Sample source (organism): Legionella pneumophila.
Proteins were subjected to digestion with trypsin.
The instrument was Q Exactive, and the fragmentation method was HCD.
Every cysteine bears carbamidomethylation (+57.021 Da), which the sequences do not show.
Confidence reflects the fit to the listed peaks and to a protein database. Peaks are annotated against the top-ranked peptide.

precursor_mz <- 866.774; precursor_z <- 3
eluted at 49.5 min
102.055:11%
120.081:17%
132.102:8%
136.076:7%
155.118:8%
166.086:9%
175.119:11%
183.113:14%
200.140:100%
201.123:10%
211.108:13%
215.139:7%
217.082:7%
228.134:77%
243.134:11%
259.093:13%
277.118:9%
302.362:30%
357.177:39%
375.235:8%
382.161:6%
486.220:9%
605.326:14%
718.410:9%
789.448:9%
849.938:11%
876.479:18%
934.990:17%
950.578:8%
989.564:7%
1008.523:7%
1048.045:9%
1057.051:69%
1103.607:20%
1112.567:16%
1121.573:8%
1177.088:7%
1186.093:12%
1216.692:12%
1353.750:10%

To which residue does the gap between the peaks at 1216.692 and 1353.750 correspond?
Observed 137.058, residue mass 137.059, matched to histidine (H).

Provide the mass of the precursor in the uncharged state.
Take the m/z, subtract 1.00728, multiply what remains by 3, and you get 2597.300 Da.

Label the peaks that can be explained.
  175.12 y1 +R
  375.24 y3 +SI
  605.33 y5 +TE
  718.41 y6 +I
  789.45 y7 +A
  876.48 y8 +S
  989.56 y9 +L
  1103.61 y10 +N
  1216.69 y11 +L
  1353.75 y12 +H
  849.94 y15 2+ +TED
  934.99 y17 2+ +GL
  1008.52 y18 2+ +F
  1057.05 y19 2+ +P
  1121.57 y20 2+ +E
  1186.09 y21 2+ +E
  228.13 b2 +NL
  357.18 b3 +E
  486.22 b4 +E
  1048.05 y19-H2O 2+
  1112.57 y20-H2O 2+
  1177.09 y21-H2O 2+
  211.11 b2-NH3
  200.14 a2
  183.11 internal LS-H2O
  201.12 internal LS
  215.14 internal LT
  217.08 internal ES
  243.13 internal LE
  259.09 internal EE
  102.06 immonium E
  120.08 immonium F

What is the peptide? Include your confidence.
NLEEPFGLTEDHLNLSAITESIR
Confidence in the match: secure

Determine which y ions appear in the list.
y1, y3, y5, y6, y7, y8, y9, y10, y11, y12, y15, y17, y18, y19, y20 and y21.

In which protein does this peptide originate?
Bestrophin, RFP-TM, chloride channel (JBJ86_13445, A0AAN5T1N3), residues 245 to 267.

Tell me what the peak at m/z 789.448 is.
The peak at m/z 789.448 is assigned to y7, which represents the last 7 residues (AITESIR), charge 1+.